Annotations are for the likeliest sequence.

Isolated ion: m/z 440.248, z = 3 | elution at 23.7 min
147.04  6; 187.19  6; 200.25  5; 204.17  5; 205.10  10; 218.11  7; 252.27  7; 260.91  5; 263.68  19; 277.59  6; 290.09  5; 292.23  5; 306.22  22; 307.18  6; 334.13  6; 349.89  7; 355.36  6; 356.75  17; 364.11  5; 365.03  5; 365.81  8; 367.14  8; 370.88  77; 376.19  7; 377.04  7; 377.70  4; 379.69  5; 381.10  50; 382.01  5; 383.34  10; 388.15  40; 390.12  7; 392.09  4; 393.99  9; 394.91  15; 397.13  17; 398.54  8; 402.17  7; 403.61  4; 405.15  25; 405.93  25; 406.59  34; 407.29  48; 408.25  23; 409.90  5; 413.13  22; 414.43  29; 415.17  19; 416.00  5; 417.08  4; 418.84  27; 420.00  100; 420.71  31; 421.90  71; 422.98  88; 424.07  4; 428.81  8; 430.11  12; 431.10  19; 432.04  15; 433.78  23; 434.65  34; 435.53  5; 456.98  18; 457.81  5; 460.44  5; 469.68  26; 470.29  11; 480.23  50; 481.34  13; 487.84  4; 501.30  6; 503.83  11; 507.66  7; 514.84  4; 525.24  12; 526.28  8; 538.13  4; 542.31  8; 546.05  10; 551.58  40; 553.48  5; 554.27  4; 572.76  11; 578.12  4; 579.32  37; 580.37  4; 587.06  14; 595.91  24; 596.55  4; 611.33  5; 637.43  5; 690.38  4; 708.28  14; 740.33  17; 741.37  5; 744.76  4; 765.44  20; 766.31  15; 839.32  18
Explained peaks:
147.04	y1+
218.11	y2+
381.10	y3+
480.23	y4+
579.32	y5+
708.28	y6+
765.44	y7+
383.34	y7++
456.98	y8++
525.24	y9++
407.29	b3+
611.33	b5+
306.22	b5++
740.33	b6+
370.88	b6++
420.00	b7++
469.68	b8++
551.58	b9++
587.06	b10++
364.11	y3-NH3+
542.31	b9-H2O++
382.01	y3+ M+1
481.34	y4+ M+1
580.37	y5+ M+1
741.37	b6+ M+1
Best candidate: LRHFGEVVYAK, probability 99%
Chemical formula: C62H95N17O15 | Calculated mass: 1317.7194 Da | Intensity explained: 39% | Bonds covered: 9 of 10 | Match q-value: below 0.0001 | Order not shown by the fragments: L1-R2

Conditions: The biological material was derived from Eubacterium limosum. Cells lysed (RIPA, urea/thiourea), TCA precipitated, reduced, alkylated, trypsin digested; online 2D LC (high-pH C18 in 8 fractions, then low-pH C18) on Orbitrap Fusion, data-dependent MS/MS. Sample conditions: strain: ATCC 8486; genome: CP019962.1; material: cells; treatment: gamma-butyrobetaine as growth substrate; dose: 50 mM; medium: defined anaerobic low salt medium. Peptides were produced with trypsin as the protease. Which instrument? Orbitrap Fusion. Expect fragment mass errors of up to 0.5 m/z.